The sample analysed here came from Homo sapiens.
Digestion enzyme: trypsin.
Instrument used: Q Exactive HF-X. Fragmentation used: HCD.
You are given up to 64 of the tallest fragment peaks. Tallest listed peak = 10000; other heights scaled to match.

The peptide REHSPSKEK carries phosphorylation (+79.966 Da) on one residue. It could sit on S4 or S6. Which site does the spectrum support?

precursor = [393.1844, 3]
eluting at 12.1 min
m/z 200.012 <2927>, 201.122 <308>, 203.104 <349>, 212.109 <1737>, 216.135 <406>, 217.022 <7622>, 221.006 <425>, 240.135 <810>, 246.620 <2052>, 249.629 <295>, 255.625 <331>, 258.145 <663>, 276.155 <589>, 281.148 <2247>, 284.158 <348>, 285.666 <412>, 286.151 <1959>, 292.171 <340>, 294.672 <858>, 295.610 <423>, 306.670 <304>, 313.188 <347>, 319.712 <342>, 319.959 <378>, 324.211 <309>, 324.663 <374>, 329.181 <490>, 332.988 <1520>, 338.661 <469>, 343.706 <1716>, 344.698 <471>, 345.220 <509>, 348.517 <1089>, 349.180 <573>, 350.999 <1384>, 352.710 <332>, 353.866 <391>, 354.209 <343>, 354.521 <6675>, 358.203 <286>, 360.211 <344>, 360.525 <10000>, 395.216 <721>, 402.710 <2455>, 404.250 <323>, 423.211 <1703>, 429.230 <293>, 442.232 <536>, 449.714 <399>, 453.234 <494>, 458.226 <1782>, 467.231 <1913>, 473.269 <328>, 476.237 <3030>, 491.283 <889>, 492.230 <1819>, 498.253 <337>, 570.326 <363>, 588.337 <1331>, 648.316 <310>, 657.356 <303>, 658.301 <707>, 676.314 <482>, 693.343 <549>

The site is S4: REHS(ph)PSKEK. Looking at y5++ at 294.672, y4 at 491.283 and y5 at 588.337, the match is with S4, not with S6.

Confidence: near certain
Assigned peaks:
- 203.104: b3-H2O++
- 212.109: b3++
- 216.135: internal-SK
- 246.620: b4-H3PO4++
- 258.145: y2-H2O
- 276.155: y2
- 285.666: y5-H2O++
- 286.151: b2
- 294.672: y5++
- 295.610: b4++
- 313.188: internal-PSK
- 329.181: y6-H3PO4++
- 338.661: b6-H3PO4++
- 360.525: prec-H3PO4+++
- 395.216: a3
- 402.710: b7-H3PO4++
- 404.250: y3
- 423.211: b3
- 442.232: internal-PSKE
- 467.231: b8-H3PO4++
- 473.269: y4-H2O
- 491.283: y4
- 492.230: b4-H3PO4
- 570.326: y5-H2O
- 588.337: y5
- 657.356: y6-H3PO4
- 676.314: b6-H3PO4